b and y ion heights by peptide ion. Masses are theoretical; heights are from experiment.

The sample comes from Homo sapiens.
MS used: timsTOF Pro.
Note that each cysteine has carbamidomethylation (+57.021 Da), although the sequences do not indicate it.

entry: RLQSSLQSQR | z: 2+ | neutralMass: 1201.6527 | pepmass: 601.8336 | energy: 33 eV
         m/z          int          ion
======================================
    1046.559          100           y9
     933.475           98           y8
     813.458           84           b7
     485.283           76           b4
     900.490           76           b8
     398.251           46           b3
     685.399           22           b6
     805.416           21           y7

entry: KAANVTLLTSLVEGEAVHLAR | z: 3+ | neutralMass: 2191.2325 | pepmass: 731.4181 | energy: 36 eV
         m/z          int          ion
======================================
     852.469          100           y8
     666.405           68           y6
     698.420           65           b7
     811.504           57           b8
     595.367           54           y5
     496.299           49           y4
     491.259           46         y9^2
     406.255           43         b8^2
     556.837           40        b11^2
     500.295           38        b10^2
     540.793           35        y10^2
     333.706           33         y6^2
     426.738           32         y8^2
    1280.696           32          y12
     248.653           31         y4^2
     804.459           29        y15^2
     691.375           26        y13^2
    1193.664           26          y11
     981.511           25           y9
     484.288           24           b5
     763.925           23        b15^2
     606.372           22        b12^2
     999.583           21          b10
    1080.580           20          y10
     398.227           20         y7^2
     795.447           20           y7
     456.779           19         b9^2
     385.219           19           b4
     699.404           18        b14^2
     349.713           18         b7^2
     359.240           18           y3
     997.057           18        y19^2
     246.156           14           y2
     585.336           14           b6
     917.507           14        b18^2
    1009.568           14        b20^2
    1112.667           11          b11
    1381.743           11          y13
     912.551            8           b9
    1211.736            8          b12
     854.983            8        y16^2
    1696.948            5          b17
    1032.576            4        y20^2
    1340.778            3          b13

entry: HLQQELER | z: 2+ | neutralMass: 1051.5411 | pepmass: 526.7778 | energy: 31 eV
         m/z          int          ion
======================================
     802.405          100           y6
     915.489           89           y7
     507.267           82           b4
     251.150           73           b2
     674.347           37           y5
     546.288           36           y4
     636.310           35           b5
     417.246           27           y3

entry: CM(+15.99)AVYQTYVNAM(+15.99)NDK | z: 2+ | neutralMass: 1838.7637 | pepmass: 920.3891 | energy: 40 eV
         m/z          int          ion
======================================
     478.179          100           b4
     379.110           71           b3
     594.255           67           y5
     308.073           49           b2
     523.218           48           y4
     870.348           45           b7
    1362.599           45          y11
    1071.478           40           y9
     769.301           27           b6
     708.298           20           y6
     807.367           11           y7
    1199.536           11          y10
     641.242           10           b5

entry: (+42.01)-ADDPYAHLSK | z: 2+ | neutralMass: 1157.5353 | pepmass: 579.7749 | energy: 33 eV
         m/z          int          ion
======================================
     930.468          100           y8
     344.109           91           b3
     441.162           85           b4
     229.082           71           b2
     812.321           71           b7
     484.288           69           y4
     718.388           63           y6
     555.325           60           y5
    1045.495           49           y9
     815.441           40           y7
     347.229           29           y3